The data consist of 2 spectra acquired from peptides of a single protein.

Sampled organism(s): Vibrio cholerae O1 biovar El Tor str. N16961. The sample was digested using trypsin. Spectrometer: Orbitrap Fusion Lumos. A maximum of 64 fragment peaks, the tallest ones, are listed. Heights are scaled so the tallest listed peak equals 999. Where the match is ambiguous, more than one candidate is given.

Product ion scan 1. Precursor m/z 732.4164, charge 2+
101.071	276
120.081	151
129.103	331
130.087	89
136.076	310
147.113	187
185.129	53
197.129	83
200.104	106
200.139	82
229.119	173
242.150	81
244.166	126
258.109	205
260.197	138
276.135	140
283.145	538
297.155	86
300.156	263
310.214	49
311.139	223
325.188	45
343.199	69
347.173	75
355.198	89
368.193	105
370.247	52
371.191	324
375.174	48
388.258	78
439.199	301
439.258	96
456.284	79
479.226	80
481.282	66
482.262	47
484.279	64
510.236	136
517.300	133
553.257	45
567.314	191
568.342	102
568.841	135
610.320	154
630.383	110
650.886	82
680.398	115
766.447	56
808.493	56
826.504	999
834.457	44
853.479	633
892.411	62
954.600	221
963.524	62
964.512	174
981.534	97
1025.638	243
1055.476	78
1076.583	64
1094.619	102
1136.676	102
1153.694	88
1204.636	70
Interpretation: YFQAKPVIEQIK, probability 0.99
Matched peaks: 826.504 is y7 | 283.145 is a2 | 129.103 is y1-H2O | 371.191 is IEQ internal | 136.076 is imm(Y) | 439.199 is b3 | 101.071 is imm(Q) | 1025.638 is y9 | 311.139 is b2 | 954.600 is y8 | 258.109 is EQ internal | 567.314 is PVIEQ internal | 147.113 is y1 | 120.081 is imm(F) | 276.135 is FQ internal | 260.197 is y2 | 510.236 is b4 | 568.841 is y10-NH3 2+ | 517.300 is y4 | 680.398 is PVIEQI internal | 630.383 is y5 | 200.104 is QA internal | 368.193 is b6 2+ | 568.342 is y10-H2O 2+ | 1136.676 is y10-NH3 | 439.258 is PVIE internal | 130.087 is y1-NH3 | 1153.694 is y10 | 197.129 is PV internal | 200.139 is AK internal | 650.886 is y11 2+ | 242.150 is QI internal | 388.258 is y3 | 347.173 is FQA internal | 1204.636 is b10 | 484.279 is IEQI internal | 1076.583 is b9 | 808.493 is y7-H2O | 370.247 is y3-H2O | 310.214 is PVI internal | 834.457 is b7

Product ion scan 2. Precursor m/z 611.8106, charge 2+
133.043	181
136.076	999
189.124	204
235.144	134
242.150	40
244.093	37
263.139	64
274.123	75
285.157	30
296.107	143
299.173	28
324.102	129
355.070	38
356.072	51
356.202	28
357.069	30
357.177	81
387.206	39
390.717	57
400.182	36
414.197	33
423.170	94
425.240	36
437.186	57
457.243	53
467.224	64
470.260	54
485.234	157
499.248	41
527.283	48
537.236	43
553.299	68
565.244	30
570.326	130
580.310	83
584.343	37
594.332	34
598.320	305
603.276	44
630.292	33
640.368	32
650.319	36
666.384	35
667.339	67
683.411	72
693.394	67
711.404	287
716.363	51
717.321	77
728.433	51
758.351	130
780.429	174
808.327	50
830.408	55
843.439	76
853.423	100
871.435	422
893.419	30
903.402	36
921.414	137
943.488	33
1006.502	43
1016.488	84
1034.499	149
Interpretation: AGLGGEIIC[Carbamidomethyl]YVA, probability 0.99
Matched peaks: 136.076 is imm(Y) | 871.435 is b9 | 598.320 is b7 | 711.404 is b8 | 189.124 is y2 | 133.043 is imm(C(cam)) | 485.234 is b6 | 1034.499 is b10 | 296.107 is C[Carbamidomethyl]Y-CO internal | 235.144 is YV-CO internal | 570.326 is a7 | 324.102 is C[Carbamidomethyl]Y internal | 853.423 is b9-H2O | 423.170 is C[Carbamidomethyl]YV internal | 1016.488 is b10-H2O | 580.310 is b7-H2O | 357.177 is LGGE internal | 843.439 is a9 | 274.123 is IC[Carbamidomethyl] internal | 683.411 is a8 | 693.394 is b8-H2O | 467.224 is b6-H2O | 263.139 is YV internal | 437.186 is IC[Carbamidomethyl]Y internal | 457.243 is a6 | 1006.502 is a10 | 242.150 is b3 | 387.206 is IIC[Carbamidomethyl] internal | 244.093 is GGE internal | 285.157 is GLGG internal | 299.173 is b4

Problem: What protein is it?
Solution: Small ribosomal subunit protein uS8 (rpsH, Q9KNZ8).

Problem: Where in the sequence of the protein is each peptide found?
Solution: YFQAKPVIEQIK (65-76), AGLGGEIICYVA (119-130).

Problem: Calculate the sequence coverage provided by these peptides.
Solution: 18% (24 of 130 residues).